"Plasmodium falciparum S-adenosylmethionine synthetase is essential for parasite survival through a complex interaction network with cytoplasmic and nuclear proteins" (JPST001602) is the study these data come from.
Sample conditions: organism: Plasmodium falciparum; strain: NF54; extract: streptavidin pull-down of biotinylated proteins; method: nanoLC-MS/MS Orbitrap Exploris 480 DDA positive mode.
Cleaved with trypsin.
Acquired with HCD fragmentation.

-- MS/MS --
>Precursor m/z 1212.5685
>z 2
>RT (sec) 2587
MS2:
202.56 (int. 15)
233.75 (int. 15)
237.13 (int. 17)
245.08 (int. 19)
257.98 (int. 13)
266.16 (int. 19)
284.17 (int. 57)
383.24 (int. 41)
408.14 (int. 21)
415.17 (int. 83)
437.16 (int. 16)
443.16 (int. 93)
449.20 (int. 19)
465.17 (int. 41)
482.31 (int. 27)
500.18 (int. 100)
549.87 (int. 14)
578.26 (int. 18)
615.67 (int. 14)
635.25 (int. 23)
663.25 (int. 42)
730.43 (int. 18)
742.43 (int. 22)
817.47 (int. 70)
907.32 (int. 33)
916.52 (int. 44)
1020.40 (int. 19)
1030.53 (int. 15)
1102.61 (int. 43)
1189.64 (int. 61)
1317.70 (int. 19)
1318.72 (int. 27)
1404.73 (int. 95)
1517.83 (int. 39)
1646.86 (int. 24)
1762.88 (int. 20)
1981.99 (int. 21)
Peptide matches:
1. C[Pyro-carbamidomethyl]EGIGYDELSQSWVSTFVVHK [likely, 70%]
Neutral mass: 2423.122 Da
Interpreted peaks: internal VH = 237.13, internal DE = 245.08, y2-H2O = 266.16, y2 = 284.17, y3 = 383.24, internal YDE = 408.14, a4 = 415.17, b4 = 443.16, internal GYDE = 465.17, y4 = 482.31, b5 = 500.18, b6 = 663.25, y6 = 730.43, y7 = 817.47, b8 = 907.32, y8 = 916.52, b9 = 1020.40, y9 = 1102.61, y10 = 1189.64, y11 = 1317.70, y12 = 1404.73, y13 = 1517.83, y14 = 1646.86, y17 = 1981.99